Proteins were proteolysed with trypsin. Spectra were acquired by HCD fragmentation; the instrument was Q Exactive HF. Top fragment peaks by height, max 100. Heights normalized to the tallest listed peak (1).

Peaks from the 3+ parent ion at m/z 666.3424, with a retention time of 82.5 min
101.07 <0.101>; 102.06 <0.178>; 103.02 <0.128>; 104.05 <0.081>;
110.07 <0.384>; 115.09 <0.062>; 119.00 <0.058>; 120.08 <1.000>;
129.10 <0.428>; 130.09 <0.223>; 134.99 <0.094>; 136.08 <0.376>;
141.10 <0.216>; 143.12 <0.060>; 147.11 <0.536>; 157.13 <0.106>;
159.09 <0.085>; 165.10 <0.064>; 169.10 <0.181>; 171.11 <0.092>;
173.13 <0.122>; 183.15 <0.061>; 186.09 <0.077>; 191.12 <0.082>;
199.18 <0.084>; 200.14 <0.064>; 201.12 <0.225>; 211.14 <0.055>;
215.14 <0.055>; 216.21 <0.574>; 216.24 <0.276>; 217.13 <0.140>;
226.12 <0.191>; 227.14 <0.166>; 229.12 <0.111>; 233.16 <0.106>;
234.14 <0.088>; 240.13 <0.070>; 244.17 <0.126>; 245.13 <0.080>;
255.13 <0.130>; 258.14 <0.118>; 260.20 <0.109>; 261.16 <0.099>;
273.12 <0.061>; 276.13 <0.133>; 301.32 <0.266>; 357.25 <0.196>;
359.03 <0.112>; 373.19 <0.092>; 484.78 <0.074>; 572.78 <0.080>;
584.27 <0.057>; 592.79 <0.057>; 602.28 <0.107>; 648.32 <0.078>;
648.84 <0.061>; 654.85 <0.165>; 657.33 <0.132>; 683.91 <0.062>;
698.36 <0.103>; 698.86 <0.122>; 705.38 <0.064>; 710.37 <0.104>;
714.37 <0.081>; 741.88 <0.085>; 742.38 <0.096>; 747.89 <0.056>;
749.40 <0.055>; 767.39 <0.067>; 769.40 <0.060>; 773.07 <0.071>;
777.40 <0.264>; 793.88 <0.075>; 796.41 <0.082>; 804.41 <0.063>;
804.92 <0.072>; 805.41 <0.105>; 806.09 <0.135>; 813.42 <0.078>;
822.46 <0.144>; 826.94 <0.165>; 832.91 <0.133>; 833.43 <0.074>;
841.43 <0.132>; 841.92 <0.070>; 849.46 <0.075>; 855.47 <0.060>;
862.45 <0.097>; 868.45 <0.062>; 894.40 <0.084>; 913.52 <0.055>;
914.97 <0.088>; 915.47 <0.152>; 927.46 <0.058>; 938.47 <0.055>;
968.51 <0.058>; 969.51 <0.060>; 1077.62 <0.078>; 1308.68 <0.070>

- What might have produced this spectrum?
  APFQASSPQDLRLFYEK, probability 0.99

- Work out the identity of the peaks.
  120.08 -> imm F, 147.11 -> y1, 129.10 -> y1-H2O, 136.08 -> imm Y, 777.40 -> y13++, 130.09 -> y1-NH3, 141.10 -> a2, 169.10 -> b2, 102.06 -> imm E, 654.85 -> y10++, 915.47 -> y15++ iso1, 832.91 -> y14-NH3++, 841.43 -> y14++, 698.86 -> y11++ iso1, 258.14 -> y2-H2O, 698.36 -> y11++, 101.07 -> imm Q, 373.19 -> internal-PFQ, 914.97 -> y15++, 741.88 -> y12++, 484.78 -> y7++, 1308.68 -> y10, 855.47 -> y6, 584.27 -> b6-H2O

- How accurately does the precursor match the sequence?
  The error is 0.0 ppm relative to the theoretical m/z of 666.3424.